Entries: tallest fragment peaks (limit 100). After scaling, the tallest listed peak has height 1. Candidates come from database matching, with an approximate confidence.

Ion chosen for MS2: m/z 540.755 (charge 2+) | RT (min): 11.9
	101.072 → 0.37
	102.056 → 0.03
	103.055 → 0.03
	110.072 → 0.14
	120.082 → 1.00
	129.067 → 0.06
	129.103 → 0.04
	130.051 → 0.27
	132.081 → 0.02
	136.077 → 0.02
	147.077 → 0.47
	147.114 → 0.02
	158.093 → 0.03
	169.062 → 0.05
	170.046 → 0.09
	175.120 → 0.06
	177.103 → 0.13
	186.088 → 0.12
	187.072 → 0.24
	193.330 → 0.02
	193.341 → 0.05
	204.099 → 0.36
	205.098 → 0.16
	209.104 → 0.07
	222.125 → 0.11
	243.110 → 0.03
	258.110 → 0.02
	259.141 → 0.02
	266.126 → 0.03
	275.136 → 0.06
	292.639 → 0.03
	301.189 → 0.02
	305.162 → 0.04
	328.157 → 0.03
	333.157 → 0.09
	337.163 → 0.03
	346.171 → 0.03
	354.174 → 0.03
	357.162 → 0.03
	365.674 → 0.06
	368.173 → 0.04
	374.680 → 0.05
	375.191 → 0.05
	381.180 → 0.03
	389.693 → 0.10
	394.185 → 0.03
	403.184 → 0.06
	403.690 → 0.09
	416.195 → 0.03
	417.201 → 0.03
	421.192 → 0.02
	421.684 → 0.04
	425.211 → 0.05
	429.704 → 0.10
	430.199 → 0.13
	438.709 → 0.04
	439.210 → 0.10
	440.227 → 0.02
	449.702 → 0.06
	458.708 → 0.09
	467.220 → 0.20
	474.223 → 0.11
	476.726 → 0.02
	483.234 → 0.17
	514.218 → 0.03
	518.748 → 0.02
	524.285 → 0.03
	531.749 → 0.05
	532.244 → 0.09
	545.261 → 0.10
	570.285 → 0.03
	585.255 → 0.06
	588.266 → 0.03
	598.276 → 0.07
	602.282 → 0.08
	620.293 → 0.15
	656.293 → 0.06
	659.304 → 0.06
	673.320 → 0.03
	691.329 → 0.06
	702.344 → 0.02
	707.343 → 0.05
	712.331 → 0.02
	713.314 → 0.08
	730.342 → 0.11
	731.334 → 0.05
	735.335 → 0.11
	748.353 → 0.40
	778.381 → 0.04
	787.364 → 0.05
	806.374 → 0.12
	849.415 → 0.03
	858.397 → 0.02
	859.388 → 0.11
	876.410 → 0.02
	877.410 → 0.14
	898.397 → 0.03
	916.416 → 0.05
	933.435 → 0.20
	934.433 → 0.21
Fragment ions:
| m/z | ion |
|---|---|
| 101.072 | immonium Q |
| 110.072 | immonium H |
| 120.082 | immonium F |
| 129.067 | y1-H2O |
| 130.051 | y1-NH3 |
| 147.077 | y1 |
| 177.103 | a2 |
| 186.088 | y2-H2O |
| 187.072 | y2-NH3 |
| 204.099 | y2 |
| 205.098 | b2 |
| 209.104 | internal AH |
| 243.110 | internal GQG |
| 258.110 | y3-NH3 |
| 266.126 | internal GAH |
| 275.136 | y3 |
| 305.162 | a3 |
| 333.157 | b3 |
| 337.163 | internal HAAG |
| 346.171 | y4 |
| 368.173 | b7++ |
| 374.680 | y8++ |
| 394.185 | internal QGAH |
| 403.184 | internal GAHH |
| 403.690 | b8++ |
| 417.201 | internal AHHA |
| 430.199 | b9-H2O++ |
| 438.709 | y9++ |
| 439.210 | b9++ |
| 467.220 | y10++ |
| 483.234 | y5 |
| 531.749 | precursor-H2O++ |
| 532.244 | precursor-NH3++ |
| 570.285 | a6 |
| 598.276 | b6 |
| 620.293 | y6 |
| 691.329 | y7 |
| 707.343 | a7 |
| 735.335 | b7 |
| 748.353 | y8 |
| 778.381 | a8 |
| 806.374 | b8 |
| 849.415 | a9 |
| 876.410 | y9 |
| 877.410 | b9 |
| 916.416 | b10-H2O |
| 933.435 | y10 |
| 934.433 | b10 |
Suggested sequence: FGQGAHHAAGQ - 99%
Modified residues: none; Chemical formula: C46H65N17O14; Matched intensity: 72%; Backbone bonds with an ion: 10 of 10; Species: Homo sapiens; Neutral mass: 1079.495 Da

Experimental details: The origin of the sample is Homo sapiens. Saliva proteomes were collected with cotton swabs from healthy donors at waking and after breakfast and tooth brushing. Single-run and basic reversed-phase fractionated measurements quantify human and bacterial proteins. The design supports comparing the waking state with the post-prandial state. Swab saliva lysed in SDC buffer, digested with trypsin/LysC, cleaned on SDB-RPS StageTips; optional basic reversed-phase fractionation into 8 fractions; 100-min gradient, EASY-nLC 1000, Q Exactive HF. Recorded for this sample: material: saliva; clinical group: healthy. MS/MS fragmentation: HCD.